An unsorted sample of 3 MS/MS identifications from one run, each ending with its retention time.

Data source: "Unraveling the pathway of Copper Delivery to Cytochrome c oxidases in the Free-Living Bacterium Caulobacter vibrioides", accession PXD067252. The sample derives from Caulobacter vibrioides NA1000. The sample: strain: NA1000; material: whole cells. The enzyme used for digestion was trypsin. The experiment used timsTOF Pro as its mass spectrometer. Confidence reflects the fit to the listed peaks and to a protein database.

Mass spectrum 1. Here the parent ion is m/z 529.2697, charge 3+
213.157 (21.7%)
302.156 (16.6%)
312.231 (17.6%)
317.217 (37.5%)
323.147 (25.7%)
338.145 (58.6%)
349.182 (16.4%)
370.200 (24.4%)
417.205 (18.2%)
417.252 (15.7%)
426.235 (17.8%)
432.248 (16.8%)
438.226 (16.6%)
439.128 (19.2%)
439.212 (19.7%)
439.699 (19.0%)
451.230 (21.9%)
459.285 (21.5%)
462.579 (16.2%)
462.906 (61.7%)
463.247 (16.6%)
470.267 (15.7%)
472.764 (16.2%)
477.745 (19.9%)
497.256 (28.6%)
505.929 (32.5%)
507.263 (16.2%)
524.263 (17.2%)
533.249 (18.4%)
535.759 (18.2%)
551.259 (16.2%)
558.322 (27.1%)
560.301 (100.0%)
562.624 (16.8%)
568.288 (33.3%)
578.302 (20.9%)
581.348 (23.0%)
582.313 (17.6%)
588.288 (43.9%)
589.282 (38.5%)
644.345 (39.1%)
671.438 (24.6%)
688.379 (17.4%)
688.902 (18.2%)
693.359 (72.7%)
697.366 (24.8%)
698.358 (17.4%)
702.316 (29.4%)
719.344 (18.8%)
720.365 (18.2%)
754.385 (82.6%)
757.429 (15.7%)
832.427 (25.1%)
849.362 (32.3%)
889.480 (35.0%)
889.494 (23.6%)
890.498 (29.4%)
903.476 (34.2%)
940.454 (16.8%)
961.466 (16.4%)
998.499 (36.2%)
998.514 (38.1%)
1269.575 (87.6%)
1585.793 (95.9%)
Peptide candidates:
1. AEHLHMLGHQDGLK, 99%
Fragment matches: [(317.217, "y3+"), (432.248, "y4+"), (560.301, "y5+"), (697.366, "y6+"), (349.182, "y6++"), (754.385, "y7+"), (998.514, "y9+"), (568.288, "y10++"), (693.359, "y12++"), (338.145, "b3+"), (451.230, "b4+"), (588.288, "b5+"), (832.427, "b7+"), (1269.575, "b11+"), (1585.793, "precursor+"), (302.156, "int. MLG"), (323.147, "int. GHQ"), (439.212, "int. HMLG")]
Eluted at 22.8 min

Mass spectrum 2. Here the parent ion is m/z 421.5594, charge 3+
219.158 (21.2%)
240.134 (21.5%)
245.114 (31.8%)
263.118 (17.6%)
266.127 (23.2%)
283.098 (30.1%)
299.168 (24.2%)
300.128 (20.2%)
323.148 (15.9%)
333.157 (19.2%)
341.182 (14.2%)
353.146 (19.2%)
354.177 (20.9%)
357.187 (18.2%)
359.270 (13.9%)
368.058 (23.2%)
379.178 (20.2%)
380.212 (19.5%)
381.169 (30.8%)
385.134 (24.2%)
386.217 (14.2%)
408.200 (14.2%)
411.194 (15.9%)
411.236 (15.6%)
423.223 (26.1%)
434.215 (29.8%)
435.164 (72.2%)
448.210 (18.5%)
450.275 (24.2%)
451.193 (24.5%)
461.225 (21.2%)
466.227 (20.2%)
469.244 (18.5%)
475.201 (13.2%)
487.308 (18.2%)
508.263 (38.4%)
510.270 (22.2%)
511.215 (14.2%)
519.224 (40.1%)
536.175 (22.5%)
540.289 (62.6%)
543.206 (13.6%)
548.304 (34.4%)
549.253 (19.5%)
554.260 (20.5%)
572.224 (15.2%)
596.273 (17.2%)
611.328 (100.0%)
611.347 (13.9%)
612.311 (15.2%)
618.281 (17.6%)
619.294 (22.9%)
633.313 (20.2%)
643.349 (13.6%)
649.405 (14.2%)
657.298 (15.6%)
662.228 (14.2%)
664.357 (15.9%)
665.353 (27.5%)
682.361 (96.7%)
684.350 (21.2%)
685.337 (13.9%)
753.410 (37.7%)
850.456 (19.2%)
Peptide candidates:
1. LQGNPAAAAGHGAK, 99%
Fragment matches: [(469.244, "y5+"), (540.289, "y6+"), (611.328, "y7+"), (682.361, "y8+"), (753.410, "y9+"), (850.456, "y10+"), (299.168, "b3+"), (510.270, "b5+"), (240.134, "int. PAA"), (266.127, "int. AGH"), (323.148, "int. AGHG"), (354.177, "int. NPAA")]
Eluted at 14.8 min

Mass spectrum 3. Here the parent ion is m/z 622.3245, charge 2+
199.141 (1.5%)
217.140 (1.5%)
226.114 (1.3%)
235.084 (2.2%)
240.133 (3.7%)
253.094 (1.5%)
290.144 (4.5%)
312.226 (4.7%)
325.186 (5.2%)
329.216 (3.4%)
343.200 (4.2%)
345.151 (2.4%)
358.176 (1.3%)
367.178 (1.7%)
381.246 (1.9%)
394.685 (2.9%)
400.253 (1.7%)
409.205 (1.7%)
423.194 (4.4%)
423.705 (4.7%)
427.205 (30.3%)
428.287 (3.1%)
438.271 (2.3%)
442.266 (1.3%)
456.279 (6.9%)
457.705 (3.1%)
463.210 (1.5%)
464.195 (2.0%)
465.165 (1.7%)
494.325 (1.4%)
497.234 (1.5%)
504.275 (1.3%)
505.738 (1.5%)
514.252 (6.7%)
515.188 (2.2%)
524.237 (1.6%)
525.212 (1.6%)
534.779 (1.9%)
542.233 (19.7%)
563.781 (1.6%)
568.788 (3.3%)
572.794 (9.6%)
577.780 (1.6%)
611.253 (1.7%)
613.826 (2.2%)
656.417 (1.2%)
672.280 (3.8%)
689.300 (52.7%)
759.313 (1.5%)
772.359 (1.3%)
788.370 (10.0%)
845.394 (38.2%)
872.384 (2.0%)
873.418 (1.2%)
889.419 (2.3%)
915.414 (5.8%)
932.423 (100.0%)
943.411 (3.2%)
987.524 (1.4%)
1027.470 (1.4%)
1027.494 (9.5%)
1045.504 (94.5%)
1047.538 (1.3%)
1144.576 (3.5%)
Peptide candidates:
1. VVLSGVFDHDR, 99%
Fragment matches: [(290.144, "y2+"), (427.205, "y3+"), (542.233, "y4+"), (689.300, "y5+"), (345.151, "y5++"), (788.370, "y6+"), (394.685, "y6++"), (845.394, "y7+"), (423.194, "y7++"), (932.423, "y8+"), (1045.504, "y9+"), (1144.576, "y10+"), (572.794, "y10++"), (199.141, "b2+"), (312.226, "b3+"), (456.279, "b5+"), (525.212, "y4-NH3+"), (672.280, "y5-NH3+"), (915.414, "y8-NH3+"), (457.705, "y8-H2O++"), (1027.494, "y9-H2O+"), (514.252, "y9-H2O++"), (563.781, "y10-H2O++"), (381.246, "b4-H2O+"), (438.271, "b5-H2O+"), (428.287, "a5+"), (253.094, "int. DH"), (515.188, "int. FDHD")]
Eluted at 32.1 min